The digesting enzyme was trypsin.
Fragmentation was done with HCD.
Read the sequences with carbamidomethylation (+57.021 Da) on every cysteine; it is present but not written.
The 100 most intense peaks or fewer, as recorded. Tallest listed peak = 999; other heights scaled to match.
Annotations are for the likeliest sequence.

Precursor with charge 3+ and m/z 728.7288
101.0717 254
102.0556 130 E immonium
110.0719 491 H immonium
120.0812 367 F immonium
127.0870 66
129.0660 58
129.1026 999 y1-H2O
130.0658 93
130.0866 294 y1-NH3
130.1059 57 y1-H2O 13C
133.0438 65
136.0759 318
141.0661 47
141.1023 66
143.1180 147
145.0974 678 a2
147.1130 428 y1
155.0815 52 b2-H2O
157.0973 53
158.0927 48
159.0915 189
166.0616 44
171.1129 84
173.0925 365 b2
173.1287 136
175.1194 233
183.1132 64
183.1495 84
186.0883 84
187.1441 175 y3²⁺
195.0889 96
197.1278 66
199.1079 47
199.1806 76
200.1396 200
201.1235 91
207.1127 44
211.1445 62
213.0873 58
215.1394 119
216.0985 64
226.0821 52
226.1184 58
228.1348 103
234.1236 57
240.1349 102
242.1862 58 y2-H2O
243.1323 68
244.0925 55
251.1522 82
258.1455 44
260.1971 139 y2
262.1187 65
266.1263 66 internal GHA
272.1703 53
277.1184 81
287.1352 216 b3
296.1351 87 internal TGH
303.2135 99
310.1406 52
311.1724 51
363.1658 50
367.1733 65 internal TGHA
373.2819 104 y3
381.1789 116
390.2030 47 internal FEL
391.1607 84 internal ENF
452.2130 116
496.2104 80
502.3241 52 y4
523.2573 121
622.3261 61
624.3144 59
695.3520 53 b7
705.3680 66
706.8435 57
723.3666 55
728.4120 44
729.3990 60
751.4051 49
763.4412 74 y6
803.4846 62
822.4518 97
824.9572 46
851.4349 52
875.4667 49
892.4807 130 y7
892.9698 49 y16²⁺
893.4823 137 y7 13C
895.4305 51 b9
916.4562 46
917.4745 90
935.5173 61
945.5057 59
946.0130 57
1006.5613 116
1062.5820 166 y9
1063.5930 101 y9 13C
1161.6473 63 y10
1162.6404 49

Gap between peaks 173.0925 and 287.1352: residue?
The interval measures 114.0427 and matches asparagine (N), residue mass 114.0429.

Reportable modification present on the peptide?
Negative.

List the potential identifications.
TANLTGHAEKVGIENFELLK, probability 99%

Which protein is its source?
Ribosomal protein S6 kinase alpha-5 (RPS6KA5, O75582), residues 34 to 53.